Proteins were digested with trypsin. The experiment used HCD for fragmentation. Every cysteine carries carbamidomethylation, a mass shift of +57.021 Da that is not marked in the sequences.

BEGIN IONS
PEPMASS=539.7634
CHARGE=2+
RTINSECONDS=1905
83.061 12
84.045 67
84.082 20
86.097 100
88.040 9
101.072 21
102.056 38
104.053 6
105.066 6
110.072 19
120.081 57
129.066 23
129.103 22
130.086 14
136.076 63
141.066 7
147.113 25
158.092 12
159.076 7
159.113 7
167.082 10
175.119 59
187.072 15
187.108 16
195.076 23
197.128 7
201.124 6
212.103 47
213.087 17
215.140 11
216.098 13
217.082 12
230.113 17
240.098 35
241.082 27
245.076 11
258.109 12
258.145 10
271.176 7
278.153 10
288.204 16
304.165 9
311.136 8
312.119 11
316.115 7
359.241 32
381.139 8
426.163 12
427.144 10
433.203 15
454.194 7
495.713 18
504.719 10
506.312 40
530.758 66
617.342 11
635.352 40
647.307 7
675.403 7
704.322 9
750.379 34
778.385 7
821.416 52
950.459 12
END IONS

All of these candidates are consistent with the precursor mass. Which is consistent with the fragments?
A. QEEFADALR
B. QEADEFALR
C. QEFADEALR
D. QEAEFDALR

Best fit: B
b and y ions with a match: 6 for A, 9 for B, 6 for C and 7 for D.

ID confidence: 0.99
Fragment assignments: 84.045 = immonium E-H2O | 86.097 = immonium L/I | 88.040 = immonium D | 101.072 = a1 | 102.056 = immonium E | 120.081 = immonium F | 158.092 = y1-NH3 | 159.076 = internal AD-CO | 175.119 = y1 | 187.072 = internal AD | 217.082 = internal DE-CO | 230.113 = a2 | 240.098 = b2-H2O | 241.082 = b2-NH3 | 245.076 = internal DE | 258.109 = b2 | 271.176 = y2-NH3 | 288.204 = y2 | 311.136 = b3-H2O | 312.119 = b3-NH3 | 316.115 = internal EAD | 359.241 = y3 | 426.163 = b4-H2O | 427.144 = b4-NH3 | 506.312 = y4 | 530.758 = precursor-H2O++ | 617.342 = y5-H2O | 635.352 = y5 | 750.379 = y6 | 821.416 = y7 | 950.459 = y8